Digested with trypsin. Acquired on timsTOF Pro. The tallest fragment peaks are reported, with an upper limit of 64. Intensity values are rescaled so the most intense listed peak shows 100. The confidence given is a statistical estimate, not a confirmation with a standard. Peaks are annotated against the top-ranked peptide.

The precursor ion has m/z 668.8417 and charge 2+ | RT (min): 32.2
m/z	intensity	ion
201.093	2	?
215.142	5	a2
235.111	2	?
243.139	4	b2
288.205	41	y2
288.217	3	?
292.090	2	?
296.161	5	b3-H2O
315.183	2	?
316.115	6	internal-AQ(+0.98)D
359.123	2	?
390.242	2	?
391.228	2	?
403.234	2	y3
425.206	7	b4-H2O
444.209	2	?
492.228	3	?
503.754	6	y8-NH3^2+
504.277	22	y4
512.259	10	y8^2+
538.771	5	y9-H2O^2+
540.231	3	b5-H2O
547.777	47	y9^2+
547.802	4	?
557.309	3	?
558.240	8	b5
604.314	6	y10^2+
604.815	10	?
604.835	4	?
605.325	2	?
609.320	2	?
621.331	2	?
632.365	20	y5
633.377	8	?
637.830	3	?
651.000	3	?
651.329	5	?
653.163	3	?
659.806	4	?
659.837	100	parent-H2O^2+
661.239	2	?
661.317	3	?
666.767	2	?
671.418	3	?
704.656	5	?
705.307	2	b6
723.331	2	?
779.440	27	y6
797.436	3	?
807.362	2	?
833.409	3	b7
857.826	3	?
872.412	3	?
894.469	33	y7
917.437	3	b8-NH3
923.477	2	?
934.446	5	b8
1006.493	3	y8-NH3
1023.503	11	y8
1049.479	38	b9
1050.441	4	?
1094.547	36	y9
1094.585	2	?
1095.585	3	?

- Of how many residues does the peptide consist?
  Peptide length = 11 residues.

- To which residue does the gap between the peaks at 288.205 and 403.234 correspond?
  The spacing comes out at 115.029. That corresponds to aspartate (D), residue mass 115.027.

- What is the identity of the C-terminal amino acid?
  R, arginine.

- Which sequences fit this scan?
  EIAQ(+0.98)DFKTDLR
Assignment confidence: firm, 99%

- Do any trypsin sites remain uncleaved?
  1 (after K7).

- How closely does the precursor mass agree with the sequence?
  Theory gives m/z 668.8408; the error is then +1.3 ppm.